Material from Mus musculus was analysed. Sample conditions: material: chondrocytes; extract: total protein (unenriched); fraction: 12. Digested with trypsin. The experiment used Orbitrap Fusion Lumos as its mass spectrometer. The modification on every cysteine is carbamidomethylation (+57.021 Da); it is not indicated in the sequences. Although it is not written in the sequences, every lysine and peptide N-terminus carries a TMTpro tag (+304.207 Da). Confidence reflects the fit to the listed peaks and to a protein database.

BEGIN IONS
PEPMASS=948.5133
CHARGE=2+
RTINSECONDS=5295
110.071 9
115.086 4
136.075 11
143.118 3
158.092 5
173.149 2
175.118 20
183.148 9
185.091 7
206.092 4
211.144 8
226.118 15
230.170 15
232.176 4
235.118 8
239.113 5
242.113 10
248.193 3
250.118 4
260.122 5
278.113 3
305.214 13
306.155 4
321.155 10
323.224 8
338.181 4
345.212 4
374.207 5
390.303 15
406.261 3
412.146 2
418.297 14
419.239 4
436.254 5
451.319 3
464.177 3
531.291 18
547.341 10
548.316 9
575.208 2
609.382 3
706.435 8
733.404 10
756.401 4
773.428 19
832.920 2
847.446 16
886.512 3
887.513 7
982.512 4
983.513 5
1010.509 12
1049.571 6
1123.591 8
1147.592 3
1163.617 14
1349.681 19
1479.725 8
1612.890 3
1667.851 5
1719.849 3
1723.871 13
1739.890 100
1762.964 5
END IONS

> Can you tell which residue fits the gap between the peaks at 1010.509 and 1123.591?
Subtraction gives 113.082, which matches the residue mass of leucine or isoleucine (L/I) (113.084).

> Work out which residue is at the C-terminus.
Arginine (R).

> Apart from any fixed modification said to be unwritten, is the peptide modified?
No modifications to list.

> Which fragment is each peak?
136.08 imm(Y); 158.09 y1-NH3; 175.12 y1; 305.21 cleaved tag; 321.16 y2-NH3; 338.18 y2; 374.21 internal-YLP; 390.30 a1; 418.30 b1; 436.25 internal-LPQP; 464.18 internal-GENY; 531.29 y4-NH3; 547.34 b2; 548.32 y4; 733.40 b4; 756.40 y6-NH3; 773.43 y6; 847.45 b5; 886.51 y7; 982.51 a6; 983.51 a6 M+1; 1010.51 b6; 1049.57 y8; 1123.59 b7; 1163.62 y9; 1349.68 y11

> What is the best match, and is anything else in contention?
IEGENYLPQPIYR
Certainty: secure, 99%

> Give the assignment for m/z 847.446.
m/z 847.446 is labelled b5, which refers to the first 5 residues (IEGEN), charge 1+.

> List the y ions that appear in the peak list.
y1, y2, y4, y6, y7, y8, y9 and y11.

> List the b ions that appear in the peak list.
b1, b2, b4, b5, b6 and b7.